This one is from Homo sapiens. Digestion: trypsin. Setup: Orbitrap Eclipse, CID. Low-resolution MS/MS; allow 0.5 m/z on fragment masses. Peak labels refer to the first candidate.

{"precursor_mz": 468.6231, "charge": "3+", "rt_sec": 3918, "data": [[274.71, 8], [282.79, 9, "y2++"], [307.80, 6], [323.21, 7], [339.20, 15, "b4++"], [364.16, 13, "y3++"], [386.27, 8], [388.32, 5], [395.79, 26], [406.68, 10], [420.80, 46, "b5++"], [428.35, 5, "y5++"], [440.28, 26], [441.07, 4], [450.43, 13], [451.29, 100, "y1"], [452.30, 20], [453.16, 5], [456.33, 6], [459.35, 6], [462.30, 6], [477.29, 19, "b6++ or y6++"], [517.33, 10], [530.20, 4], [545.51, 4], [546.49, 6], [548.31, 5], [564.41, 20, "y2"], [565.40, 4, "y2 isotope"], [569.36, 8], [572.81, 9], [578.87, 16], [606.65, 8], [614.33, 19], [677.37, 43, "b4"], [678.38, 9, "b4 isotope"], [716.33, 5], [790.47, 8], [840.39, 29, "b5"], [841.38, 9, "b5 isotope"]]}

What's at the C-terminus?
K = lysine.

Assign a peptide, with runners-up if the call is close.
[+304.2071]-FPGAYLK[+304.2071] (confidence 99%)

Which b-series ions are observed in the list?
b4 and b5.